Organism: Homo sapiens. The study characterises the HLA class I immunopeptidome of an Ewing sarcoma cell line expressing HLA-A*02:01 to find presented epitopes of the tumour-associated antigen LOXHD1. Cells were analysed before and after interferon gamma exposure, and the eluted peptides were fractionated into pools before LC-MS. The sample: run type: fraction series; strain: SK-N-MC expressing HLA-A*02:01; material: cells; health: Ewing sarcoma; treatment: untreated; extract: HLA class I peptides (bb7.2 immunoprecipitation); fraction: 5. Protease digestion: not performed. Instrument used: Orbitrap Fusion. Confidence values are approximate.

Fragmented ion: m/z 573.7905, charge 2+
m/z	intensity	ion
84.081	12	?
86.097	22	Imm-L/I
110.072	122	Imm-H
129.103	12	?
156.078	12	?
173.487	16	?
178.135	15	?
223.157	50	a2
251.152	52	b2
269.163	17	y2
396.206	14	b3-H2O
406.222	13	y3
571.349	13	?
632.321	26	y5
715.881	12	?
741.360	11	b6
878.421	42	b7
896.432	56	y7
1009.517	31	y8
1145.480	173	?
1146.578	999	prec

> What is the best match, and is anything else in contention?
HLYTPEHHL
Reliability: very high

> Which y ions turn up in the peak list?
y2, y3, y5, y7 and y8.

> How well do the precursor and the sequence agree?
The mass error is +4.1 ppm, as the calculated m/z is 573.7882.